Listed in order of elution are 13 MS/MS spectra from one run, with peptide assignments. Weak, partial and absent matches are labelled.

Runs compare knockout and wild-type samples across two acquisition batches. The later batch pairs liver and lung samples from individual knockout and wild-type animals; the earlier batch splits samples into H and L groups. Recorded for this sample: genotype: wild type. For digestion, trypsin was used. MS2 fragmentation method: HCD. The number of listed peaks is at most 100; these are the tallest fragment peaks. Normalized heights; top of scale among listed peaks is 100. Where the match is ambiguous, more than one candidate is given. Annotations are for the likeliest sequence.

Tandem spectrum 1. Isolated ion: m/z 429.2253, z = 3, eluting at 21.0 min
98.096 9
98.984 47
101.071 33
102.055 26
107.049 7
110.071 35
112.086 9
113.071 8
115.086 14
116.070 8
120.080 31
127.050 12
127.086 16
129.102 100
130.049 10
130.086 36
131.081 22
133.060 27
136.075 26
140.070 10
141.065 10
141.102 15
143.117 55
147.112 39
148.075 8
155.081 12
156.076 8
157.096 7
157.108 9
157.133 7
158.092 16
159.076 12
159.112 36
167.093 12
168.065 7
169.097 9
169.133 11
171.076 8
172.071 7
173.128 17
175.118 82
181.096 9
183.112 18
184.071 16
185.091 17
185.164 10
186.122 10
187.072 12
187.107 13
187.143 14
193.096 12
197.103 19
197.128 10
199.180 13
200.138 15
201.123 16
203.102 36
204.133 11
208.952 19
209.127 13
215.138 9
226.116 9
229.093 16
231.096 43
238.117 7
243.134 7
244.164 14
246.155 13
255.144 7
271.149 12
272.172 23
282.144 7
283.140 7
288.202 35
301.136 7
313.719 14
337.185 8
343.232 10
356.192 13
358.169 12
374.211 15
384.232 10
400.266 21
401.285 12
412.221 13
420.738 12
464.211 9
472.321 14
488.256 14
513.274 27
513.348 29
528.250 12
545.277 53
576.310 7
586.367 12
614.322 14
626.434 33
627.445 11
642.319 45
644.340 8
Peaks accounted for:
mz,ion
175.118,y1 +R
246.155,y2 +A
374.211,y3 +Q
488.256,y4 +N
545.277,y5 +G
644.340,y6 +V
271.149,b2 +(cam)-GR
384.232,b3 +L
513.274,b4 +E
642.319,b5 +E
157.108,y1-H2O
158.092,y1-NH3
528.250,y5-NH3
614.322,a5
101.071,immonium Q
102.055,immonium E
112.086,immonium R-NH3
Suggested sequence: (cam)-GRLEEVGNQAR
Posterior probability: 55%

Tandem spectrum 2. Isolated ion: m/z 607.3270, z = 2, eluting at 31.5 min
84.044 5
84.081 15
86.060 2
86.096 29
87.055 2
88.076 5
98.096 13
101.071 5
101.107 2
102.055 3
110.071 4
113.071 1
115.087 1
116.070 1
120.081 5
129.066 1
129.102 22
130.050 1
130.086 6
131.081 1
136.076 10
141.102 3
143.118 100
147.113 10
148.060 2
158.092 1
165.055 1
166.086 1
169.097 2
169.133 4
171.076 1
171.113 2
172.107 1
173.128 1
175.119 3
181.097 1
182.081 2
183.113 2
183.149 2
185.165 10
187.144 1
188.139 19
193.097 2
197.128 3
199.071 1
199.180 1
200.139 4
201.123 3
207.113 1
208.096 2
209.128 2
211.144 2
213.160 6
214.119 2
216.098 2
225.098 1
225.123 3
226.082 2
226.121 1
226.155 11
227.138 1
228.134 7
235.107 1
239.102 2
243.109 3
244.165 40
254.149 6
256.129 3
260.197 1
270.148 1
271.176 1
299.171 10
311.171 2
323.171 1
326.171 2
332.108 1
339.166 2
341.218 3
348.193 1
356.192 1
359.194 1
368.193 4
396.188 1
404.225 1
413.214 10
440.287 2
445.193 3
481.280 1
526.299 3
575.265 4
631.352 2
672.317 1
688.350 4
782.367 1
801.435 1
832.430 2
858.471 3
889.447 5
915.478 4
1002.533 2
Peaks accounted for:
mz,ion
147.113,y1 +K
244.165,y2 +P
359.194,y3 +D
575.265,y5 +SE
688.350,y6 +L
801.435,y7 +I
915.478,y8 +N
171.113,b1 +(cam)-I
299.171,b2 +Q
413.214,b3 +N
526.299,b4 +I
129.102,y1-H2O
130.086,y1-NH3
226.155,y2-H2O
227.138,y2-NH3
396.188,b3-NH3
143.118,a1
271.176,a2
173.128,internal LS-CO
183.113,internal LS-H2O
200.139,internal NI-CO
201.123,internal LS
228.134,internal NI
243.109,internal QN
332.108,internal SED
341.218,internal NIL
356.192,internal QNI
445.193,internal LSED
84.044,immonium E-H2O
84.081,immonium K-NH3
86.096,immonium L/I
87.055,immonium N
101.071,immonium Q
101.107,immonium K
102.055,immonium E
Suggested sequence: (cam)-IQNILSEDPK
Posterior probability: 90%
Precursor mass error: +3.6 ppm
Bonds covered: 8 of 9
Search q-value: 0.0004

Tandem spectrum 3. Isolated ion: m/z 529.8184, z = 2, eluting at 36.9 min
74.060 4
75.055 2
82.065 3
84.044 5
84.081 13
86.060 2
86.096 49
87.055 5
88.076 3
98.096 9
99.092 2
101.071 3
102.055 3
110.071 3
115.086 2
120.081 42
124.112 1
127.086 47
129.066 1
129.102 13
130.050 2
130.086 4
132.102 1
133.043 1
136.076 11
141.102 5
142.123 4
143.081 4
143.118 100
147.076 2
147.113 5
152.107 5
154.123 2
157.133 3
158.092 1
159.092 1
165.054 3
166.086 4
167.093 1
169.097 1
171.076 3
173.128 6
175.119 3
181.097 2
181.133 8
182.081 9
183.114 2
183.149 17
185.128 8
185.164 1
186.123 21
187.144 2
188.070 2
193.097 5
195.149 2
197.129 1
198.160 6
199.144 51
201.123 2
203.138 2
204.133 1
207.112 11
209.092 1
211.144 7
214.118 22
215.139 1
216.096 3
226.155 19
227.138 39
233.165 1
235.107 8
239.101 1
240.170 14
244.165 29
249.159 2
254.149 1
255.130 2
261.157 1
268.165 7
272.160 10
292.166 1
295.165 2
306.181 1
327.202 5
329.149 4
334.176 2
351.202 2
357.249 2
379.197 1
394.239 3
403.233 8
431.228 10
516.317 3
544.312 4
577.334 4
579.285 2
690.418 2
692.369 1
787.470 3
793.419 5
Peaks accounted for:
mz,ion
147.113,y1 +K
244.165,y2 +P
357.249,y3 +I
577.334,y5 +GY
690.418,y6 +I
787.470,y7 +P
394.239,y7^2
272.160,b2 +(cam)-LT
129.102,y1-H2O
130.086,y1-NH3
226.155,y2-H2O
227.138,y2-NH3
254.149,b2-H2O
351.202,b3-H2O
143.118,a1
268.165,internal PIG
334.176,internal IGY
431.228,internal PIGY
544.312,internal PIGYI
74.060,immonium T
84.081,immonium K-NH3
86.096,immonium L/I
136.076,immonium Y
Suggested sequence: (cam)-LTPIGYIPK
Posterior probability: 75%

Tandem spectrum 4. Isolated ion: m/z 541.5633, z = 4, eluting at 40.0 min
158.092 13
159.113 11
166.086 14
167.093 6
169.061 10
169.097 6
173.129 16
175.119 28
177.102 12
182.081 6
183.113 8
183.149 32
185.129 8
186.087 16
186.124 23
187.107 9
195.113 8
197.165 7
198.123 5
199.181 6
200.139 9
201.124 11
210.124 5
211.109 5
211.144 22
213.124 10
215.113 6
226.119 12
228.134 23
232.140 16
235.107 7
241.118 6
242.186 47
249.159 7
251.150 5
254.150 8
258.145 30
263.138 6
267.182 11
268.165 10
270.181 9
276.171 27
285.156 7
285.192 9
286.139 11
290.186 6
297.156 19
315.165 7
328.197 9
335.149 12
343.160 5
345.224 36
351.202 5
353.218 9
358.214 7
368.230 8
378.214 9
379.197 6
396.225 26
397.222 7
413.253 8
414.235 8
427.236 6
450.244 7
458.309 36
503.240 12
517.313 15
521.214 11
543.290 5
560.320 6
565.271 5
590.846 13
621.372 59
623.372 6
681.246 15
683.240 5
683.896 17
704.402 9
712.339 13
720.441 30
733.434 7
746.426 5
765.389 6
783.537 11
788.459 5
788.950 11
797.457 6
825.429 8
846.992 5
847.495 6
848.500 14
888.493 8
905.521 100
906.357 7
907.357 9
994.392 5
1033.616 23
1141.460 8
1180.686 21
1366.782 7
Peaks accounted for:
mz,ion
175.119,y1 +R
232.140,y2 +G
345.224,y3 +L
458.309,y4 +I
621.372,y5 +Y
720.441,y6 +V
848.500,y7 +Q
905.521,y8 +G
1033.616,y9 +K
517.313,y9^2
1180.686,y10 +F
590.846,y10^2
1366.782,y12 +SV
683.896,y12^2
733.434,y13^2 +V
846.992,y15^2 +VQ
286.139,b2 +(cam)-VE
343.160,b3 +G
797.457,b7
158.092,y1-NH3
215.113,y2-NH3
328.197,y3-NH3
888.493,y8-NH3
788.459,y14-H2O^2
788.950,y14-NH3^2
258.145,a2
315.165,a3
159.113,internal VS-CO
169.097,internal VS-H2O
186.087,internal GQ
186.124,internal GK
187.107,internal VS
200.139,internal VQ-CO
228.134,internal VQ
263.138,internal VY
276.171,internal FK
285.156,internal GQV
285.192,internal GKV
413.253,internal GKVQ
414.235,internal EGKV
847.495,y15^2 isotope
Suggested sequence: (cam)-VEGKVQVSVFKGQVYILGR
Posterior probability: 75%

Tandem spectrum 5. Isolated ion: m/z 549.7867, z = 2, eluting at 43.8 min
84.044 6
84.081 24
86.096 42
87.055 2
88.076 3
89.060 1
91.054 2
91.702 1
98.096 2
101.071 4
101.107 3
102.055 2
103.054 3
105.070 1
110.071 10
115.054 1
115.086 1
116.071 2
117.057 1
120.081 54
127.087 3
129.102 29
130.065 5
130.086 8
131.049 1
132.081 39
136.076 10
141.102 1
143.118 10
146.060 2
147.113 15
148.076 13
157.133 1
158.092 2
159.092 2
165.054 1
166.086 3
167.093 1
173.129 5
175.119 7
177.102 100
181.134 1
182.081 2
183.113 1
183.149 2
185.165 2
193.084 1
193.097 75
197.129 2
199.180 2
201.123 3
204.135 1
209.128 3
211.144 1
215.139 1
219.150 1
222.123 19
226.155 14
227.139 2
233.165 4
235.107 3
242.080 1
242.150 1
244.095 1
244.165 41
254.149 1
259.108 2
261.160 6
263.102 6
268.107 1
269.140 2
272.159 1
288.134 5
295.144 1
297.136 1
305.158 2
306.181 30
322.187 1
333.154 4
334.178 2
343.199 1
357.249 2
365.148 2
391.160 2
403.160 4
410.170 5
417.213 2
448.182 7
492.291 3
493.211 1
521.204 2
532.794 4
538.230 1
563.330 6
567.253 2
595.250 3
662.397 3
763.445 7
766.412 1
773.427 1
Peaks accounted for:
mz,ion
147.113,y1 +K
244.165,y2 +P
357.249,y3 +I
766.412,y6 +DFF
333.154,b2 +(cam)-FQ
448.182,b3 +D
595.250,b4 +F
129.102,y1-H2O
130.086,y1-NH3
226.155,y2-H2O
227.139,y2-NH3
177.102,a1
305.158,a2
567.253,a4
391.160,internal QDF
410.170,internal DFF
538.230,internal QDFF
84.044,immonium Q-NH3
84.081,immonium K-NH3
86.096,immonium L/I
101.071,immonium Q
101.107,immonium K
120.081,immonium F
Suggested sequence: (cam)-FQDFFIPK
Posterior probability: 75%

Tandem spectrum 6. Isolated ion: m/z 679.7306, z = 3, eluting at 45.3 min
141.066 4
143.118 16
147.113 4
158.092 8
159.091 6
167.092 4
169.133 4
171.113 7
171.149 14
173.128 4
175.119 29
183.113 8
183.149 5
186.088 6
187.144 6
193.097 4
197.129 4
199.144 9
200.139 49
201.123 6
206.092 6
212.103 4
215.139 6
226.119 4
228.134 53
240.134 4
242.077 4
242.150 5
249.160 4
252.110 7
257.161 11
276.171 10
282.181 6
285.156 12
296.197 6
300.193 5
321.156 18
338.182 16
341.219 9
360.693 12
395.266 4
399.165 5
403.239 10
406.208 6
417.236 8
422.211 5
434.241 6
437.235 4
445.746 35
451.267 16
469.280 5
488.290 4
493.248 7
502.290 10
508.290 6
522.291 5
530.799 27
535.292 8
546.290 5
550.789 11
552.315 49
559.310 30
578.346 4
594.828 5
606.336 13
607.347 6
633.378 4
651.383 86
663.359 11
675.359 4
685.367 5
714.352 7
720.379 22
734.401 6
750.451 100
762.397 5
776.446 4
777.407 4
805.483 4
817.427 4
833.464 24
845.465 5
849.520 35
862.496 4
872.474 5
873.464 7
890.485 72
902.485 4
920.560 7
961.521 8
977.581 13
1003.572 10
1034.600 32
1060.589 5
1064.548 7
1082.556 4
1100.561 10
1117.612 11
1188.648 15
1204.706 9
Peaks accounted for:
mz,ion
175.119,y1 +R
338.182,y2 +Y
451.267,y3 +L
552.315,y4 +T
651.383,y5 +V
750.451,y6 +V
849.520,y7 +V
920.560,y8 +A
977.581,y9 +G
1034.600,y10 +G
1204.706,y12 +GL
228.134,b2 +(cam)-VA
341.219,b3 +L
469.280,b4 +Q
606.336,b5 +H
720.379,b6 +N
360.693,b6^2
833.464,b7 +L
417.236,b7^2
890.485,b8 +G
445.746,b8^2
1003.572,b9 +L
502.290,b9^2
1060.589,b10 +G
530.799,b10^2
1117.612,b11 +G
559.310,b11^2
1188.648,b12 +A
594.828,b12^2
158.092,y1-NH3
321.156,y2-NH3
434.241,y3-NH3
535.292,y4-NH3
633.378,y5-H2O
872.474,b8-H2O
873.464,b8-NH3
437.235,b8-NH3^2
522.291,b10-NH3^2
200.139,a2
862.496,a8
143.118,internal LG-CO
171.113,internal LG
171.149,internal VV-CO
173.128,internal VT-CO
183.113,internal VT-H2O
186.088,internal GGA
187.144,internal TL-CO
197.129,internal TL-H2O
199.144,internal VV
201.123,internal VT
215.139,internal TL
242.150,internal LQ
252.110,internal HN
282.181,internal VVT-H2O
285.156,internal NLG
300.193,internal VVT
493.248,internal LQHN
Suggested sequence: (cam)-VALQHNLGLGGAVVVTLYR
Posterior probability: 70%

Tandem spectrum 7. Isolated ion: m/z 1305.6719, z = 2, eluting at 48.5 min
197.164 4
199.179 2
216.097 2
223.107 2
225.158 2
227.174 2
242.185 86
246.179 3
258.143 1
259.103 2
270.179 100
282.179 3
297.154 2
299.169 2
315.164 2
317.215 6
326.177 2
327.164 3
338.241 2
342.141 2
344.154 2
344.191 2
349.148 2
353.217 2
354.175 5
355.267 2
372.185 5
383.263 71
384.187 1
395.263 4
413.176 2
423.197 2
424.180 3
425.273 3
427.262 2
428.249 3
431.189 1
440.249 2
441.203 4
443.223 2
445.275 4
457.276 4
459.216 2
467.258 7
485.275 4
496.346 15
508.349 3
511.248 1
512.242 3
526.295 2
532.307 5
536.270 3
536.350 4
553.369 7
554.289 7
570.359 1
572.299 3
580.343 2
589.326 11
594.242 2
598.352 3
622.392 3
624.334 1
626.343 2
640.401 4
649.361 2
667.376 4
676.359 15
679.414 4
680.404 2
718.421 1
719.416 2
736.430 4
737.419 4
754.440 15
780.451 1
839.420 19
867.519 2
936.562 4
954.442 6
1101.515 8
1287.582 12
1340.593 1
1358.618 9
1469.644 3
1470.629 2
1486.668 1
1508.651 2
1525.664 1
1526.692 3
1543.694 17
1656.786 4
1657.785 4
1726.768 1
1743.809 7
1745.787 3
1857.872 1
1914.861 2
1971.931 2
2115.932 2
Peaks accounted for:
mz,ion
246.179,y2 +VK
317.215,y3 +A
445.275,y4 +Q
532.307,y5 +S
589.326,y6 +G
676.359,y7 +S
839.420,y8 +Y
954.442,y9 +D
1101.515,y10 +F
1287.582,y12 +GE
1358.618,y13 +A
1486.668,y14 +Q
1543.694,y15 +G
1656.786,y16 +I
1743.809,y17 +S
270.179,b2 +(cam)-VL
383.263,b3 +I
496.346,b4 +L
553.369,b5 +G
640.401,b6 +S
754.440,b8 +GG
867.519,b9 +L
427.262,y4-H2O
428.249,y4-NH3
572.299,y6-NH3
1340.593,y13-H2O
1469.644,y14-NH3
1525.664,y15-H2O
1726.768,y17-NH3
622.392,b6-H2O
679.414,b7-H2O
736.430,b8-H2O
242.185,a2
355.267,a3
199.179,internal LI-CO
216.097,internal SQ
227.174,internal LI
258.143,internal LGS
259.103,internal GSGG
299.169,internal IGQ
315.164,internal LGSG
344.154,internal GSQA
1657.785,y16 isotope
Suggested sequence: (cam)-VLILGSGGLSIGQAGEFDYSGSQAVK
Posterior probability: 75%

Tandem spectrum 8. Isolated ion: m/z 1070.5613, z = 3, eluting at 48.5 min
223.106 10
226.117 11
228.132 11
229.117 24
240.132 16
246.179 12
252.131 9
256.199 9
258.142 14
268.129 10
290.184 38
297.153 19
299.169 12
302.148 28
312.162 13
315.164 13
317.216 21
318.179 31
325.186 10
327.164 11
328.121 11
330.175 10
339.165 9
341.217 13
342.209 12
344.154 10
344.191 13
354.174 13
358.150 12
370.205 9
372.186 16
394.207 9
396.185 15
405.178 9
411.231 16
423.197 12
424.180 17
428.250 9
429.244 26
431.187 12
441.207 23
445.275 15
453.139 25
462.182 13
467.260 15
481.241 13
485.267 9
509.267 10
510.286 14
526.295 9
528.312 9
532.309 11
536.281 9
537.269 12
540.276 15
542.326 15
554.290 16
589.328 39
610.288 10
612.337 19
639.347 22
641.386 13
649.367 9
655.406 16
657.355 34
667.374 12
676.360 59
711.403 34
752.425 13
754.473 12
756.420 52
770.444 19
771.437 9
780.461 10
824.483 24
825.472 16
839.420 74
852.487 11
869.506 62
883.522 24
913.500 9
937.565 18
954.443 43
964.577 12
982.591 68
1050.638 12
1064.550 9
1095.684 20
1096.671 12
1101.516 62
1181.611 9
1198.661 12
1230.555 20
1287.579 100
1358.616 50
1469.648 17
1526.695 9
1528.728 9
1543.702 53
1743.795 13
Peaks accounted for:
mz,ion
246.179,y2 +VK
317.216,y3 +A
445.275,y4 +Q
532.309,y5 +S
589.328,y6 +G
676.360,y7 +S
839.420,y8 +Y
954.443,y9 +D
1101.516,y10 +F
1230.555,y11 +E
1287.579,y12 +G
1358.616,y13 +A
1543.702,y15 +GQ
1743.795,y17 +SI
229.117,b2 +VE
657.355,b5 +VSK(glut)
756.420,b6 +V
869.506,b7 +L
982.591,b8 +I
428.250,y4-NH3
258.142,y5-NH3^2
330.175,y7-NH3^2
1469.648,y14-NH3
1526.695,y15-NH3
964.577,b8-H2O
825.472,b16-NH3^2
1064.550,precursor-H2O^3
228.132,internal GGL
299.169,internal IGQ
315.164,internal LGSG
344.154,internal GSQA
370.205,internal IGQA
405.178,internal AGEF
Suggested sequence: VEVSK(glut)VLILGSGGLSIGQAGEFDYSGSQAVK
Posterior probability: 90%
Precursor mass error: +3.7 ppm
Bonds covered: 19 of 30
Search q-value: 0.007

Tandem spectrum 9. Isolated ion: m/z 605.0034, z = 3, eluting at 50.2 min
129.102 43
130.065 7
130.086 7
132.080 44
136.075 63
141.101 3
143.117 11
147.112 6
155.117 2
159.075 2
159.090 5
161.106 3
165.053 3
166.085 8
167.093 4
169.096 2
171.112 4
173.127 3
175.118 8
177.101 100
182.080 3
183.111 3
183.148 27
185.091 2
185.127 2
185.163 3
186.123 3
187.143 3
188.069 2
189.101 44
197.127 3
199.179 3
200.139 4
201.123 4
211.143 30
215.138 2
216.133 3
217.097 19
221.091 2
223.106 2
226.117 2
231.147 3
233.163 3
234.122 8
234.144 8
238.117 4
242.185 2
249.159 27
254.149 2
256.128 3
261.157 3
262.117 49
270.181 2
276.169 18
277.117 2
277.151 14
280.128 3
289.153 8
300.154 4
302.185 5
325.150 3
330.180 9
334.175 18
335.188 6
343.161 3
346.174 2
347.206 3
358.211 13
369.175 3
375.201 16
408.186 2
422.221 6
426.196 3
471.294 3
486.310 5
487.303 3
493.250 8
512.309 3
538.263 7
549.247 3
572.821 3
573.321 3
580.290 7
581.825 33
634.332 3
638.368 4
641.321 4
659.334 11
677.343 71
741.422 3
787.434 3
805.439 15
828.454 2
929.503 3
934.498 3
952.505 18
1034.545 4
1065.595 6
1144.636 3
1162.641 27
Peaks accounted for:
mz,ion
147.112,y1 +K
234.144,y2 +S
335.188,y3 +T
422.221,y4 +S
580.290,y6 +SA
677.343,y7 +P
805.439,y8 +K
952.505,y9 +F
1065.595,y10 +L
1162.641,y11 +P
581.825,y11^2
638.368,y12^2 +L
262.117,b2 +(cam)-FG
375.201,b3 +L
538.263,b4 +Y
129.102,y1-H2O
130.086,y1-NH3
216.133,y2-H2O
659.334,y7-H2O
787.434,y8-H2O
934.498,y9-H2O
1144.636,y11-H2O
572.821,y11-H2O^2
177.101,a1
234.122,a2
347.206,a3
143.117,internal GL-CO
159.075,internal SA
171.112,internal GL
183.148,internal LP-CO
185.091,internal PS
211.143,internal LP
233.163,internal LF-CO
238.117,internal PSA-H2O
249.159,internal LY-CO
256.128,internal PSA
261.157,internal LF
276.169,internal FK
277.151,internal LY
334.175,internal GLY
343.161,internal PSAS
358.211,internal PLF
471.294,internal LPLF
136.075,immonium Y
573.321,y11-H2O^2 isotope
Suggested sequence: (cam)-FGLYLPLFKPSASTSK
Posterior probability: 70%

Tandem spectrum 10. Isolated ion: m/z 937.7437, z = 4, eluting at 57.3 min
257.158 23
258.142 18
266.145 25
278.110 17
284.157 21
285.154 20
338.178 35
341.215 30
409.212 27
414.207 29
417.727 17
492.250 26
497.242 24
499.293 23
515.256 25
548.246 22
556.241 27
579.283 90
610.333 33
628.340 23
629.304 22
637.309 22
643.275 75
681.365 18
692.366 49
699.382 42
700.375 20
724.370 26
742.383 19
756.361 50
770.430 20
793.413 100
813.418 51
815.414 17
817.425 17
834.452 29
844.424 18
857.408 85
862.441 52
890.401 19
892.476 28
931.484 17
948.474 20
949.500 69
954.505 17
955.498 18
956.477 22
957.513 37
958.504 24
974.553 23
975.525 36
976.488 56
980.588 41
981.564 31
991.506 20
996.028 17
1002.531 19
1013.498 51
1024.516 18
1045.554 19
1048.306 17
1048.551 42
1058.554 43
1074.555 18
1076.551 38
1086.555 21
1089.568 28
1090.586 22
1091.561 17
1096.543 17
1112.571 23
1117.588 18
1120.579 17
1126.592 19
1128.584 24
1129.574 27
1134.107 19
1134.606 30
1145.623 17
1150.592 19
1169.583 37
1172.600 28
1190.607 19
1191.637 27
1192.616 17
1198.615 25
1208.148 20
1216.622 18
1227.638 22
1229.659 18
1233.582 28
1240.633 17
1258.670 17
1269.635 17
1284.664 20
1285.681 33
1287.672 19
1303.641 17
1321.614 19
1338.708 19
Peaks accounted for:
mz,ion
338.178,y2 +YR
409.212,y3 +A
556.241,y4 +M(ox)
643.275,y5 +S
756.361,y6 +L
857.408,y7 +T
956.477,y8 +V
1013.498,y9 +G
1233.582,y11 +GY
414.207,b3 +IYH
515.256,b4 +T
628.340,b5 +I
699.382,b6 +A
862.441,b7 +Y
975.525,b8 +L
1076.551,b9 +T
1134.107,b20^2
1285.681,b23^2 +FVG
492.250,y4-CH4SO
579.283,y5-CH4SO
692.366,y6-CH4SO
793.413,y7-CH4SO
892.476,y8-CH4SO
949.500,y9-CH4SO
1169.583,y11-CH4SO
497.242,b4-H2O
610.333,b5-H2O
681.365,b6-H2O
844.424,b7-H2O
957.513,b8-H2O
1058.554,b9-H2O
931.484,b16-NH3^2
258.142,internal GVT
278.110,internal GYG
1134.606,b20^2 isotope
Suggested sequence: IYHTIAYLTPLPQPNRGLAFFVGYGVTLSM(ox)AYR at M+2
Posterior probability: 70%
Lower-ranked matches: IYHTIAYLTPLPQPN(deam)RGLAFFVGYGVTLSM(ox)AYR at M+1, 20%; IYHTIAYLTPLPQ(deam)PNRGLAFFVGYGVTLSM(ox)AYR at M+1, 5%

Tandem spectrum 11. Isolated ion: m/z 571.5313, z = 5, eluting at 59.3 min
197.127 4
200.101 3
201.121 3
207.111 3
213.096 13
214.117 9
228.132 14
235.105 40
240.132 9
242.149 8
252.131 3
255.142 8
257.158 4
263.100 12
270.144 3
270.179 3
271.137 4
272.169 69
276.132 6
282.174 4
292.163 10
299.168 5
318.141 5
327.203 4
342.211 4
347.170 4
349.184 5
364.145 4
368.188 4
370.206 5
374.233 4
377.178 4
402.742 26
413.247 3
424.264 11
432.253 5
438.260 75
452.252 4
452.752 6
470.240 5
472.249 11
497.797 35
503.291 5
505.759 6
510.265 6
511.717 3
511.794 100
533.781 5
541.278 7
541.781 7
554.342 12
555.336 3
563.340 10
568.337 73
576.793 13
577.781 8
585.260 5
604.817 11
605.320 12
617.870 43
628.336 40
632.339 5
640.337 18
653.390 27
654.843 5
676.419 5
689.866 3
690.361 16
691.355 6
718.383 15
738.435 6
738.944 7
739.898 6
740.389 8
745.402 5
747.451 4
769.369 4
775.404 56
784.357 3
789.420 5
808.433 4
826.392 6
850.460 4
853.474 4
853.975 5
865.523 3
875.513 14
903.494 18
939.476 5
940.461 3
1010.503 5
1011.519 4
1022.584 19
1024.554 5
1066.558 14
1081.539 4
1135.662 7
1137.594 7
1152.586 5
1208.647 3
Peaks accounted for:
mz,ion
272.169,y2 +PR
472.249,y4 +AE
628.336,y6 +GV
775.404,y7 +F
903.494,y8 +K
452.252,y8^2
1066.558,y9 +Y
533.781,y9^2
1137.594,y10 +A
1208.647,y11 +A
604.817,y11^2
640.337,y12^2 +A
689.866,y13^2 +V
718.383,y14^2 +G
563.340,b4
282.174,b4^2
676.419,b5 +I
747.451,b6 +A
374.233,b6^2
402.742,b7^2 +G
875.513,b8 +A
438.260,b8^2
1022.584,b9 +F
511.794,b9^2
1135.662,b10 +I
568.337,b10^2
617.870,b11^2 +V
653.390,b12^2 +A
738.435,b14^2 +LG
255.142,y2-NH3
200.101,internal AGA
207.111,internal AY-CO
214.117,internal AAA
228.132,internal GVA
235.105,internal AY
242.149,internal IAG
270.179,internal LGV
276.132,internal GAF
292.163,internal YK
299.168,internal GVAA
347.170,internal AGAF
377.178,internal AAAY
510.265,internal AYKF
605.320,y11^2 isotope
Suggested sequence: LRVH(cam)IAGAFIVALGVAAAYKFGVAEPR
Posterior probability: 45%
Lower-ranked matches: (cam)-LRVHIAGAFIVALGVAAAYKFGVAEPR, 15%

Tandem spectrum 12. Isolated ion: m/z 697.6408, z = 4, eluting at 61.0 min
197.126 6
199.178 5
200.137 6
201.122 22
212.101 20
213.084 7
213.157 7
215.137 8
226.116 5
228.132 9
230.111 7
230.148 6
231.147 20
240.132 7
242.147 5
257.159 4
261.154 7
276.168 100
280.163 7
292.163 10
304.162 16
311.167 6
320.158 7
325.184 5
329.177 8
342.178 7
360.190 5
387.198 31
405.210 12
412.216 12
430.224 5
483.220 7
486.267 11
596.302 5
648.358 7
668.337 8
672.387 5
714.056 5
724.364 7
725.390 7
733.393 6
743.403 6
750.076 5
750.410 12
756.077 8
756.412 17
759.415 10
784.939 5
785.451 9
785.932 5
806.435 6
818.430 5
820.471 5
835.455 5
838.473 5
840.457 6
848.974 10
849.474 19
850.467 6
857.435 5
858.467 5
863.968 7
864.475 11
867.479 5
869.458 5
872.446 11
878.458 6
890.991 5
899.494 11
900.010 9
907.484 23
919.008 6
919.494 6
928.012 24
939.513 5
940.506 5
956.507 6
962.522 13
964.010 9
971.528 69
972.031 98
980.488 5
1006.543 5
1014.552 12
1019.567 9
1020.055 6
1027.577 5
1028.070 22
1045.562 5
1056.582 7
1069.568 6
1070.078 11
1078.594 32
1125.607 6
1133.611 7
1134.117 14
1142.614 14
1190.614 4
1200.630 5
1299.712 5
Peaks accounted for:
mz,ion
280.163,y6^3
1200.630,y10
1299.712,y11 +V
820.471,y14^2 +ALR
848.974,y15^2 +G
899.494,y16^2 +T
928.012,y17^2 +G
971.528,y18^2 +S
1028.070,y19^2 +I
1078.594,y20^2 +T
1142.614,y21^2 +Q
304.162,b2 +(cam)-FV
405.210,b3 +T
858.467,b17^2
1125.607,y9-H2O
840.457,y15-NH3^2
890.991,y16-NH3^2
919.008,y17-H2O^2
919.494,y17-NH3^2
962.522,y18-H2O^2
1019.567,y19-NH3^2
1070.078,y20-NH3^2
1133.611,y21-H2O^2
1134.117,y21-NH3^2
387.198,b3-H2O
486.267,b4-H2O
785.932,b15-NH3^2
276.168,a2
197.126,internal TI-H2O
200.137,internal VQ-CO
201.122,internal VT
212.101,internal QT-H2O
215.137,internal TI
228.132,internal VQ
230.111,internal QT
242.147,internal LQ
311.167,internal TVQ-H2O
329.177,internal TVQ
430.224,internal TVQT
849.474,y15^2 isotope
972.031,y18^2 isotope
Suggested sequence: (cam)-FVTVQTISGTGALRVGASFLQRFFK
Posterior probability: 65%

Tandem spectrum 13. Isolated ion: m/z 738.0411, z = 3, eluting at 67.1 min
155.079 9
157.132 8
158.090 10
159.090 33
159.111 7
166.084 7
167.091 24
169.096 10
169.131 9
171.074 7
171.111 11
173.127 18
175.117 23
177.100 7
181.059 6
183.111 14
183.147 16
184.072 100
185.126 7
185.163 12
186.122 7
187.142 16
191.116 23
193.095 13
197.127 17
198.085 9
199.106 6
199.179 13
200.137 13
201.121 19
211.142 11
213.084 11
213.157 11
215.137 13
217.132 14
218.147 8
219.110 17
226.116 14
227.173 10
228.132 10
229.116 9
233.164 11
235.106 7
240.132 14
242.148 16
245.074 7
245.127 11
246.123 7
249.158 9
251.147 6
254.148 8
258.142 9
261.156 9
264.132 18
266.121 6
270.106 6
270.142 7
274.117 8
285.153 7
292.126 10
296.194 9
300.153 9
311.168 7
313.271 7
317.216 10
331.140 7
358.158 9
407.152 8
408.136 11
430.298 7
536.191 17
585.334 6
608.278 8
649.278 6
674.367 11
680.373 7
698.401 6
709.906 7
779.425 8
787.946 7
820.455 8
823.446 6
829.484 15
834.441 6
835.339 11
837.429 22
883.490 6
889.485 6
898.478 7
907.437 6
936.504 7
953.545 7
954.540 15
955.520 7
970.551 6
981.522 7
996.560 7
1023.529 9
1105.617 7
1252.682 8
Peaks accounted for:
mz,ion
218.147,y2 +AK
317.216,y3 +V
159.111,y3^2
430.298,y4 +L
674.367,y6 +ED
837.429,y7 +Y
936.504,y8 +V
1023.529,y9 +S
292.126,b2 +(cam)-SF
407.152,b3 +D
536.191,b4 +E
649.278,b5 +L
835.339,b7 +GE
200.137,y2-H2O
201.121,y2-NH3
680.373,y12-H2O^2
274.117,b2-H2O
264.132,a2
Suggested sequence: (cam)-SFDELGEIIQSVYEDLVAK
Posterior probability: 75%